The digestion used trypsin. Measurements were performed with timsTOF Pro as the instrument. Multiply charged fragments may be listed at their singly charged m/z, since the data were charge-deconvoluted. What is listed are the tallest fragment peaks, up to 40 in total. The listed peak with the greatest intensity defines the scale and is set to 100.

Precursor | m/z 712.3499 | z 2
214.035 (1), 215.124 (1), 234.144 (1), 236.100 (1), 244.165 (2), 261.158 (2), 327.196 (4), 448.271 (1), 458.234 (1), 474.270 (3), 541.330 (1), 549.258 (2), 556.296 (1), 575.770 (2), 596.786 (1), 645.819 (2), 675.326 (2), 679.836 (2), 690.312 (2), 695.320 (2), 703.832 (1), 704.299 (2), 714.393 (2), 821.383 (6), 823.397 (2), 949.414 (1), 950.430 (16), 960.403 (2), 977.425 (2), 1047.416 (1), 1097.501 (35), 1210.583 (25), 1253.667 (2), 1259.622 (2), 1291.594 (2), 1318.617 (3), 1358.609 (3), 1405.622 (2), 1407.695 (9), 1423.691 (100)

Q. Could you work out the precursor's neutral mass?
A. Computed: 1422.685 Da. Method: (m/z − 1.00728) × 2.

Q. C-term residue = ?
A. Lysine [K].

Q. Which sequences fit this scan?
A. NVIFEDEEK[hydroxyisobutyryl]SK
Reliability: 0.85
Other possibilities: NVIFEDEEKSK[hydroxyisobutyryl], probability 0.05

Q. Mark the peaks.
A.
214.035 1 ?
215.124 1 ?
234.144 1 y(2)+
236.100 1 ?
244.165 2 ?
261.158 2 ?
327.196 4 ?
448.271 1 y(3)+
458.234 1 ?
474.270 3 b(4)+
541.330 1 ?
549.258 2 y(8)++
556.296 1 ?
575.770 2 ?
596.786 1 y(9)-H2O++
645.819 2 ?
675.326 2 ?
679.836 2 ?
690.312 2 ?
695.320 2 ?
703.832 1 prec-NH3++
704.299 2 ?
714.393 2 ?
821.383 6 y(6)+
823.397 2 ?
949.414 1 ?
950.430 16 y(7)+
960.403 2 ?
977.425 2 ?
1047.416 1 ?
1097.501 35 y(8)+
1210.583 25 y(9)+
1253.667 2 ?
1259.622 2 ?
1291.594 2 ?
1318.617 3 ?
1358.609 3 ?
1405.622 2 ?
1407.695 9 ?
1423.691 100 prec+

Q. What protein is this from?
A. ADP-ribosylation factor-binding protein GGA1 (Gga1, Q8R0H9), residues 166 to 176.

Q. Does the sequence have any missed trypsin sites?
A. No.

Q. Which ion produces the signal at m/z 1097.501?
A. The annotation at m/z 1097.501 is y(8)+, which stands for the last 8 residues (FEDEEKSK), charge 1+.

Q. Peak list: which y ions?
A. y2, y3, y6, y7, y8 and y9.